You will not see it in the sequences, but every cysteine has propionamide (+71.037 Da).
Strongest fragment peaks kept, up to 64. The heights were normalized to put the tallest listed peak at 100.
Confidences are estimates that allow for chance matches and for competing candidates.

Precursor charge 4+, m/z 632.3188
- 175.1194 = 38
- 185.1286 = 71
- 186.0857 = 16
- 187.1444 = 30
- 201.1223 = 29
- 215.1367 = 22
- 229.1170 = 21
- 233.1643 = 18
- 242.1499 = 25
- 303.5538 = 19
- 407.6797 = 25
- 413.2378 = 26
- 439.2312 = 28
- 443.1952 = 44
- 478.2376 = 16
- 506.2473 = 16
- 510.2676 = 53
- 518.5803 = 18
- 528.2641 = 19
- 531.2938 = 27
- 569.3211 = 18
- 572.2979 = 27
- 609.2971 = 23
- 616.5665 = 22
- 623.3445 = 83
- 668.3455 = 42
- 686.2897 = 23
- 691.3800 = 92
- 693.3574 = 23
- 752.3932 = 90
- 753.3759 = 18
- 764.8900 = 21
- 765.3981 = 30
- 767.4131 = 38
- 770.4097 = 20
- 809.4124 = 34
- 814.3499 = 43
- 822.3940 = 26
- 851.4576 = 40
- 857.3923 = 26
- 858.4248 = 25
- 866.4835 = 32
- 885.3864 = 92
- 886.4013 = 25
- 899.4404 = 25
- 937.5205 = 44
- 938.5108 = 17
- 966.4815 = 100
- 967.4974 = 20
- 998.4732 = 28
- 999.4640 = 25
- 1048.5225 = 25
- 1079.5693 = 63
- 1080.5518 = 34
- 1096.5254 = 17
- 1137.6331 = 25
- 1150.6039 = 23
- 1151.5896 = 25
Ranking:
* RPEMGDQALM[+15.9949]PFTVAVVHEVQR 99%
Modified residues: oxidation on M10; Elemental formula: C109H176N32O33S2; Monoisotopic mass: 2525.2519 Da; Mass error: -2.3 ppm; Explained intensity: 38%; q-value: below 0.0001; Order taken from the database: R1-D6, P11-F12, T13-V14, E19-Q21
Fragment annotation: 175.1194: y1, 531.2938: y4, 668.3455: y5, 767.4131: y6, 866.4835: y7, 937.5205: y8, 1137.6331: y10, 569.3211: y10^2, 691.3800: y12^2, 764.8900: y13^2, 510.2676: y13^3, 686.2897: b6, 814.3499: b7, 407.6797: b7^2, 885.3864: b8, 443.1952: b8^2, 998.4732: b9, 857.3923: a8, 765.3981: y13^2+i
Further peaks fit a co-eluting peptide: LALDVEIATYR (2+, m/z 632.35): 185.1286: b2, 413.2378: b4, 439.2312: y3, 752.3932: y6, 851.4576: y7, 966.4815: y8, 1079.5693: y9, 1150.6039: y10

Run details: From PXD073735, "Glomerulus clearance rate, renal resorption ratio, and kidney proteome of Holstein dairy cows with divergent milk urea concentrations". The sample material stems from Bos taurus. Conditions of this sample: strain: German Holstein; material: kidney cortex and medulla; medium: total mixed ration, 15% crude protein. Proteolytic enzyme: trypsin. Acquired on Q Exactive HF.